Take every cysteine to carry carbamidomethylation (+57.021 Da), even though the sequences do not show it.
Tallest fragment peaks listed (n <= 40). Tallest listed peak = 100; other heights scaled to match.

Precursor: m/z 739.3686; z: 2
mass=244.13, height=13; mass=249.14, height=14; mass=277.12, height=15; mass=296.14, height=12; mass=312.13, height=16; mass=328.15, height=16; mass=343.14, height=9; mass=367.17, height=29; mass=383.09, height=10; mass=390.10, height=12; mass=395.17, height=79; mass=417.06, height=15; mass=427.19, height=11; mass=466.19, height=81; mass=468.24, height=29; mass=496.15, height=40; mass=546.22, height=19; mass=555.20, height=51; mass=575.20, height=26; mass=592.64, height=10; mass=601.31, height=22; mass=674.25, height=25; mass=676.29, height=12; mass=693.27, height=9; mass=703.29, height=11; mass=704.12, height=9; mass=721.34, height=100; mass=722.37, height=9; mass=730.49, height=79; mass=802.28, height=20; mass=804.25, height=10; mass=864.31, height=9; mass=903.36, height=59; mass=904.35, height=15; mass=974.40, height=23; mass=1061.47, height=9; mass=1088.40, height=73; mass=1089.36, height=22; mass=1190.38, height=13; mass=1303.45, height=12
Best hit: M(diox)LINATQQEELR, good, 90%
PTMs: dioxidation on M1; Calculated monoisotopic mass: 1476.7242 Da; Intensity explained: 47%; Cleavages seen: 10 of 11; Source protein: Ribonuclease E (rne, P21513); Protein's organism: Escherichia coli
Explained peaks: 417.06 -> y3; 546.22 -> y4; 674.25 -> y5; 802.28 -> y6; 903.36 -> y7; 974.40 -> y8; 1088.40 -> y9; 601.31 -> y10 2+; 277.12 -> b2; 390.10 -> b3; 575.20 -> b5; 676.29 -> b6; 804.25 -> b7; 1061.47 -> b9; 1190.38 -> b10; 1303.45 -> b11; 249.14 -> a2; 730.49 -> precursor-H2O 2+; 904.35 -> y7 M+1; 1089.36 -> y9 M+1

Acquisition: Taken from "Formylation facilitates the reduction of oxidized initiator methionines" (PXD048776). Sample organism: Escherichia coli. Sample details: method: C18 nanoLC, Orbitrap Fusion Lumos, positive mode, DDA CID. Proteolysis: trypsin. Frag. method: CID. Fragment tolerance: 0.5 m/z.